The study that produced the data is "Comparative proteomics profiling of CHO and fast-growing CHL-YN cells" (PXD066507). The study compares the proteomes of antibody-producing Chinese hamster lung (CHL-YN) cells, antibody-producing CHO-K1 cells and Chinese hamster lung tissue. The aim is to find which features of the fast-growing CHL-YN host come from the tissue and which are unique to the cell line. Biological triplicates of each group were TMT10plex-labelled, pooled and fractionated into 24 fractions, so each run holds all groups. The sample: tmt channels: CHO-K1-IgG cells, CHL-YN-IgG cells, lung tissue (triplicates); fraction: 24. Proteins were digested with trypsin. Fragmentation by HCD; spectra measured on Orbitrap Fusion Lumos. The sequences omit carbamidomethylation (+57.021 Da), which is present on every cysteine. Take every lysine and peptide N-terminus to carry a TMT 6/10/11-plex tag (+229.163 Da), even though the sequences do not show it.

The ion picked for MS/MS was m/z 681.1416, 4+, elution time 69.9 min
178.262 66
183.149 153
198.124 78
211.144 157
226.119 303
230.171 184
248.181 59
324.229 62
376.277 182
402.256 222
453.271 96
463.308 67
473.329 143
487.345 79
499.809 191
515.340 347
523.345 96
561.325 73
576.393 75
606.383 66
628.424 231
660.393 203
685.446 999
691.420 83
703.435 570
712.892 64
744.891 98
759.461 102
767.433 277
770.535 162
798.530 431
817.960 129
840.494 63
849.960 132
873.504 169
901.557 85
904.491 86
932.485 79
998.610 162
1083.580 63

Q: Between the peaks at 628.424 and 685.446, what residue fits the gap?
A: For a gap of 57.022, the match is glycine (G), with residue mass 57.021.

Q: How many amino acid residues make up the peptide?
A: 20 residues in total.

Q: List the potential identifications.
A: TAILGLPQPLLEVNEHPM[+15.9949]FK (secure, 99%)

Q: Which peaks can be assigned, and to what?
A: 685.446 b5, 703.435 y4-CH4SO, 798.530 b6, 515.340 b3, 226.119 PQ internal, 767.433 y4, 628.424 b4, 402.256 b2, 230.171 tag ion, 376.277 y1, 770.535 a6, 211.144 LP internal, 183.149 LP-CO internal, 849.960 y12++, 817.960 y12-CH4SO++, 744.891 y10++, 453.271 PLLE internal, 523.345 y2, 904.491 y5, 487.345 a3, 198.124 PQ-CO internal, 606.383 y3-CH4SO, 712.892 y10-CH4SO++, 1083.580 y7-CH4SO, 840.494 y5-CH4SO, 324.229 PLL internal

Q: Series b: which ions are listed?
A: b2, b3, b4, b5 and b6.